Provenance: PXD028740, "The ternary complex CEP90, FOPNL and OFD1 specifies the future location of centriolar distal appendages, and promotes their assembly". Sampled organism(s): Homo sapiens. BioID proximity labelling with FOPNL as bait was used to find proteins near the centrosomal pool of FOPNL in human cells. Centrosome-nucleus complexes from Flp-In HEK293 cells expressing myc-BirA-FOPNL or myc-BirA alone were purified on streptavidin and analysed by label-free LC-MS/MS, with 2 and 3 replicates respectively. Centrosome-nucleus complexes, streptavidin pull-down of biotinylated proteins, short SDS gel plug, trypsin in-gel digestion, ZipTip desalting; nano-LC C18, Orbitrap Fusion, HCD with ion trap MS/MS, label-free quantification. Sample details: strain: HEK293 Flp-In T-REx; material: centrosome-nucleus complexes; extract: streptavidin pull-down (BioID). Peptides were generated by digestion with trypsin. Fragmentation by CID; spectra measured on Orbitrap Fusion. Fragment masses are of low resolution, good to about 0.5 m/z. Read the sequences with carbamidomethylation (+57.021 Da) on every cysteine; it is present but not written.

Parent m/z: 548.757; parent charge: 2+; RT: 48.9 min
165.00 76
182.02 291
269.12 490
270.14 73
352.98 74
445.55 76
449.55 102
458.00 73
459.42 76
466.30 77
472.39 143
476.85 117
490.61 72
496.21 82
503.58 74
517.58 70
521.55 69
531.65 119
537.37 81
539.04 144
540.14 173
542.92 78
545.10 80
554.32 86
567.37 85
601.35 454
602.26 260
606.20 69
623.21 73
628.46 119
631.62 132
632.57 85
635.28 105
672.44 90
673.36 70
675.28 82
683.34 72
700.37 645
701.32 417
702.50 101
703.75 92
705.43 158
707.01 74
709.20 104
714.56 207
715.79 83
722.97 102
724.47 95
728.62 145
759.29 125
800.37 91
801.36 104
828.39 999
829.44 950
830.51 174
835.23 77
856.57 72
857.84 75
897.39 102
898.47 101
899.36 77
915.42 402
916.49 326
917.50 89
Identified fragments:
182.02	y1 +Y
269.12	y2 +S
496.21	y4 +VQ
601.35	b4
700.37	b5 +V
828.39	b6 +Q
915.42	b7 +S
683.34	b5-NH3
897.39	b7-H2O
800.37	a6
Proposed sequence: RWEEVQSY
Chance of being right: 98%
Close rivals: n/a
PTMs: none
Formula: C49H69N13O16
Intensity explained: 35%
Backbone bonds with an ion: 4 of 7
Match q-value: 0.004
Taxon: Homo sapiens
Measured neutral mass: 1095.499 Da
Termini: one end was not made by the enzyme
Order not fixed by the main ion series: R1-E4